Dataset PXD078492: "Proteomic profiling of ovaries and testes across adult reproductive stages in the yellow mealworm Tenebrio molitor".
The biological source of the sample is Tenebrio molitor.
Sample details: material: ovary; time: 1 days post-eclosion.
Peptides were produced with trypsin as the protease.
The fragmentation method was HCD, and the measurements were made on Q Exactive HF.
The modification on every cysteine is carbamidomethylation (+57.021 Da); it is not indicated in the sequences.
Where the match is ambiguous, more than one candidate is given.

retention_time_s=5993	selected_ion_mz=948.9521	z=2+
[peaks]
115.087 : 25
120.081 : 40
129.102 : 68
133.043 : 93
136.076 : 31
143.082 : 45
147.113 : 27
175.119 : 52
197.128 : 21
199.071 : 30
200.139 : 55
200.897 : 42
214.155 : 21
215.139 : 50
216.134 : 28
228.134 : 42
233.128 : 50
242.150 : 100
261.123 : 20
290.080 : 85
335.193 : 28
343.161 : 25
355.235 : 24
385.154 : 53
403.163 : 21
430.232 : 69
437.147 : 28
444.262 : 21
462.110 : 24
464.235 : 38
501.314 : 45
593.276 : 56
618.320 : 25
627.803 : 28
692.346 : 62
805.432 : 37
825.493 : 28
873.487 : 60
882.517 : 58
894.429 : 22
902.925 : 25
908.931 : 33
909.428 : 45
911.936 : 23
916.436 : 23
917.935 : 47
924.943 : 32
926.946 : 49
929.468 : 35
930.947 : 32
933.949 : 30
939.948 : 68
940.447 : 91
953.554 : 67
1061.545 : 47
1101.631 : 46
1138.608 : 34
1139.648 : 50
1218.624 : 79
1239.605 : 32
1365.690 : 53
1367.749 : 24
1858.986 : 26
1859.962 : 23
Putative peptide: EICEFGDQLIVEETSK
Estimated confidence: 99%
Mods: only the fixed ones
Chemical formula: C81H129N19O31S
Mass error: +3.9 ppm
Share of listed intensity explained: 35%
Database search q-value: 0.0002
Source protein: NEDD8-activating enzyme E1 catalytic subunit (GEV33_011887, A0A8J6L7P1)
Ions assigned: 147.113 is y1, 335.193 is y3, 464.235 is y4, 593.276 is y5, 692.346 is y6, 805.432 is y7, 1218.624 is y11, 1365.690 is y12, 403.163 is b3, 129.102 is y1-H2O, 216.134 is y2-H2O, 385.154 is b3-H2O, 215.139 is a2, 939.948 is precursor-H2O++, 355.235 is int. QLI, 437.147 is int. CEF, 120.081 is imm(F), 133.043 is imm(C(cam)), 940.447 is precursor-H2O++ M+1